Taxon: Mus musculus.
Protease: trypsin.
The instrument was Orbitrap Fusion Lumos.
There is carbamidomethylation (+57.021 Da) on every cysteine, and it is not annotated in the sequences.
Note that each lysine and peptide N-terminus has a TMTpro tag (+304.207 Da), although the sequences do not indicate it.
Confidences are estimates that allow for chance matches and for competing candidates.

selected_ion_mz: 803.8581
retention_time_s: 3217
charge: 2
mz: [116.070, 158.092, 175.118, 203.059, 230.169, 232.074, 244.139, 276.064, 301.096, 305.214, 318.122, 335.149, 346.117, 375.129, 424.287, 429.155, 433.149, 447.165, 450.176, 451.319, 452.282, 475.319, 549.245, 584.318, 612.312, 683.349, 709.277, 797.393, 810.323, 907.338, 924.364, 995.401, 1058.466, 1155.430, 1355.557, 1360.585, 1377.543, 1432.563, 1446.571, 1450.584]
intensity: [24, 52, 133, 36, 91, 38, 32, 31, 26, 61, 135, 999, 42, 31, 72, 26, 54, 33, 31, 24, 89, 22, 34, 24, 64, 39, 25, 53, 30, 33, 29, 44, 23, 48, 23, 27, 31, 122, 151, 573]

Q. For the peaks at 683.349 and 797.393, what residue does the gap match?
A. It works out to 114.044, which fits asparagine (N) (residue mass 114.043).

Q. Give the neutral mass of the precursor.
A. Applying (m/z − 1.00728) × 2 yields 1605.702 Da.

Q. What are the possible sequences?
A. FCANTCVDCR [secure, 99%]

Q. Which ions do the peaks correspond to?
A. 175.118: y1 | 335.149: y2 | 450.176: y3 | 549.245: y4 | 709.277: y5 | 810.323: y6 | 924.364: y7 | 995.401: y8 | 1155.430: y9 | 452.282: b1 | 612.312: b2 | 683.349: b3 | 797.393: b4 | 1058.466: b6 | 158.092: y1-NH3 | 318.122: y2-NH3 | 433.149: y3-NH3 | 907.338: y7-NH3 | 424.287: a1 | 584.318: a2 | 232.074: internal CA | 276.064: internal DC | 346.117: internal CAN | 375.129: internal CVD | 447.165: internal CANT | 305.214: cleaved tag

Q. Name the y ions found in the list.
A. y1, y2, y3, y4, y5, y6, y7, y8 and y9.